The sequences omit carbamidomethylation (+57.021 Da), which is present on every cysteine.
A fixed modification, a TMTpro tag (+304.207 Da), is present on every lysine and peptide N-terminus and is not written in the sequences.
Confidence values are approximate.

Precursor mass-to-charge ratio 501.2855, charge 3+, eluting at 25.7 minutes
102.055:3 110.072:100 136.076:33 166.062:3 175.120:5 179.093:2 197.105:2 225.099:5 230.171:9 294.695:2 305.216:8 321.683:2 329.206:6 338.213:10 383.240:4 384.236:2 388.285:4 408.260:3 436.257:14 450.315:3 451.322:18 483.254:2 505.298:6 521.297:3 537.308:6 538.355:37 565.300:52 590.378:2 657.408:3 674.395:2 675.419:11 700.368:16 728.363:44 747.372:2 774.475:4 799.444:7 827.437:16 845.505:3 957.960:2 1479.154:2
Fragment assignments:
imm. E: 102.055
imm. H: 110.072
imm. Y: 136.076
HS-CO internal: 197.105
HS internal: 225.099
tag ion: 305.216
y(3)-H2O++: 329.206
y(3)++: 338.213
a(1): 408.260
b(1): 436.257
y(1): 451.322
a(2): 537.308
y(2): 538.355
b(2): 565.300
y(3)-H2O: 657.408
y(3): 675.419
a(3): 700.368
b(3): 728.363
y(4): 774.475
a(4): 799.444
b(4): 827.437
Sequence: MEYVHSK
Confidence: confident, 99%
Could also be: none found
Modified residues: only the fixed ones | Formula: C55[13C]14H110N12[15N]4O18S | Theoretical neutral mass: 1500.8256 Da | Error: +6.0 ppm | Bond coverage: 6 of 6 | Stretches of unproven order: none

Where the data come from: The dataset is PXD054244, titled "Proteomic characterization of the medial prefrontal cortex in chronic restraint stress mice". Material from Mus musculus was analysed. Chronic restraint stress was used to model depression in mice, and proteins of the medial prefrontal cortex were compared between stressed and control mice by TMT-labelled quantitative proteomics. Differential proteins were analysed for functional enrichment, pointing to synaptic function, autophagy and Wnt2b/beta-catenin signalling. Experimental condition: material: medial prefrontal cortex. Enzyme: trypsin. MS used: Orbitrap Fusion Lumos.